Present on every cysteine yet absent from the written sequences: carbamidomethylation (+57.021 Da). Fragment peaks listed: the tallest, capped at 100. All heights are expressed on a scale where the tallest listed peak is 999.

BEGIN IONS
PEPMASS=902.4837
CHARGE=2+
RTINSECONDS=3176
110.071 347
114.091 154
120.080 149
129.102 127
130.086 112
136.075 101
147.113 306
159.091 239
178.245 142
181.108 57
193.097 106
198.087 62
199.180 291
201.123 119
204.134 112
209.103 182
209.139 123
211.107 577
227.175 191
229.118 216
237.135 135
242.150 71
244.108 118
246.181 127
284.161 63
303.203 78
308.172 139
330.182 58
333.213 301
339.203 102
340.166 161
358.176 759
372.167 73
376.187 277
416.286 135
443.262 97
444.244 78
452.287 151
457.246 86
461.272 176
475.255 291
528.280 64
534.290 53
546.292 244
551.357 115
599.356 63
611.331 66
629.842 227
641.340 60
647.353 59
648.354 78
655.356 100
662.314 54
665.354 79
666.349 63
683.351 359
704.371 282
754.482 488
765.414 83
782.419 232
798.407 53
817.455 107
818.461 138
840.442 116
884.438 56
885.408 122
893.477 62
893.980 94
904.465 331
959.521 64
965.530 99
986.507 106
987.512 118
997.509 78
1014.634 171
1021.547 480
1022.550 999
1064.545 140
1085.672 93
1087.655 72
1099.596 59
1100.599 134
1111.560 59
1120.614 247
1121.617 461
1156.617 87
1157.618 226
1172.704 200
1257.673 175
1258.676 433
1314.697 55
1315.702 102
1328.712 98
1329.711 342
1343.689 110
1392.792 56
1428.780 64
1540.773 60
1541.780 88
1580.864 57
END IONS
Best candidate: (+43.01)-VSFVAHVGFLGWQSVK (75%)
Observed mass: 1802.953 Da
Peak assignments: 1021.547 [y9], 110.071 [Imm-H], 147.113 [y1], 333.213 [y3], 704.371 [y6], 1120.614 [y10], 159.091 [Imm-W], 1157.618 [b11], 461.272 [y4], 1257.673 [y11], 120.080 [Imm-F], 308.172 [internal VAH], 1100.599 [b10], 129.102 [y1-H2O], 246.181 [y2], 987.512 [b9], 840.442 [b8], 130.086 [y1-NH3], 1343.689 [b12], 817.455 [y7], 1315.702 [a12], 1328.712 [y12], 443.262 [y4-H2O], 893.980 [precursor-H2O 2+ isotope], 1541.780 [b14-H2O isotope], 765.414 [b7-H2O], 444.244 [y4-NH3], 372.167 [internal GWQ], 893.477 [precursor-H2O 2+], 1540.773 [b14-H2O], 647.353 [y5]

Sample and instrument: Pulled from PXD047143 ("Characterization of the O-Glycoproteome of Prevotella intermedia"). This one is from Prevotella intermedia ATCC 25611 = DSM 20706. Conditions of this sample: strain: ATCC 25611. Proteins were subjected to digestion with trypsin. The instrument in this experiment was Orbitrap Fusion Lumos.